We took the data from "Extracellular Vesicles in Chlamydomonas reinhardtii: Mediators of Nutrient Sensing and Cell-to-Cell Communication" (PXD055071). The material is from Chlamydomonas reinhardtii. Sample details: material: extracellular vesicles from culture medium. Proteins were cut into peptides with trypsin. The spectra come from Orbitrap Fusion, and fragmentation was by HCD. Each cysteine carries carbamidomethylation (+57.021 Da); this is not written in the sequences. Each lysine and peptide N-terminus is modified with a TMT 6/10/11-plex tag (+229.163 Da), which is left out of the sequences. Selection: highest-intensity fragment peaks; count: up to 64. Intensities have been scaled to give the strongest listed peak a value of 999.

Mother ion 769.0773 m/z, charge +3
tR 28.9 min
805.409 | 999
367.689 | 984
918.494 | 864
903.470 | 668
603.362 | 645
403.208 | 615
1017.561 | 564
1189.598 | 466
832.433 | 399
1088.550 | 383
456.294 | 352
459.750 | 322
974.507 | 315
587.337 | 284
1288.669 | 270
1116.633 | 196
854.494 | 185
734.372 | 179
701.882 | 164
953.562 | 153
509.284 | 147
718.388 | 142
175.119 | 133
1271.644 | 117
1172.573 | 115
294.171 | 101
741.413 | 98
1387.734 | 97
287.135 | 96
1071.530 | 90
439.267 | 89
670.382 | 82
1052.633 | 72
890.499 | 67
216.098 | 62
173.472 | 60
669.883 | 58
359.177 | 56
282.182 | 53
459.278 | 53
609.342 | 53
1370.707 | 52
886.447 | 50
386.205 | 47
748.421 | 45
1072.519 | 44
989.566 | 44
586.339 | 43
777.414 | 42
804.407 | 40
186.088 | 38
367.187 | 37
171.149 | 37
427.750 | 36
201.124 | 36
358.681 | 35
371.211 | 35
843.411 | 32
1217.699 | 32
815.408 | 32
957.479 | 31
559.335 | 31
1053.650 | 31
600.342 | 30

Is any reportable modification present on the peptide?
Yes: oxidation on M4.

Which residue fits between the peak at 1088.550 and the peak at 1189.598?
The match is threonine (T): gap 101.048, residue mass 101.048.

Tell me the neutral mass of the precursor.
2304.210 Da. Working: subtract the proton mass 1.00728 from the m/z, then multiply by 3.

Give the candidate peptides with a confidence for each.
TQQM(+15.99)ALVVTNAANDFPALR
Conf.: 99%
Close rivals: none in contention

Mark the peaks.
805.41 (b5) | 918.49 (b6) | 903.47 (y8) | 603.36 (y5) | 1017.56 (b7) | 1189.60 (y11) | 832.43 (y7) | 1088.55 (y10) | 456.29 (y4) | 974.51 (y9) | 587.34 (b3) | 1288.67 (y12) | 1116.63 (b8) | 854.49 (b6-CH4SO) | 734.37 (b4) | 953.56 (b7-CH4SO) | 718.39 (y6) | 175.12 (y1) | 1271.64 (y12-NH3) | 1172.57 (y11-NH3) | 741.41 (b5-CH4SO) | 1387.73 (y13) | 287.14 (internal-TNA) | 1071.53 (y10-NH3) | 439.27 (y4-NH3) | 1052.63 (b8-CH4SO) | 890.50 (a6) | 216.10 (internal-TN) | 282.18 (internal-PAL) | 459.28 (b2) | 1370.71 (y13-NH3) | 886.45 (y8-NH3) | 386.21 (internal-VTNA) | 989.57 (a7) | 586.34 (y5-NH3) | 777.41 (a5) | 186.09 (internal-NA) | 201.12 (internal-VT) | 815.41 (y7-NH3) | 957.48 (y9-NH3)

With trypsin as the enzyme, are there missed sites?
No, none.

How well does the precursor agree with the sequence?
m/z calculated: 769.0772. Resulting error: +0.1 ppm.

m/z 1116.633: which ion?
The peak at m/z 1116.633 is b8: the first 8 residues (TQQMALVV), charge 1+.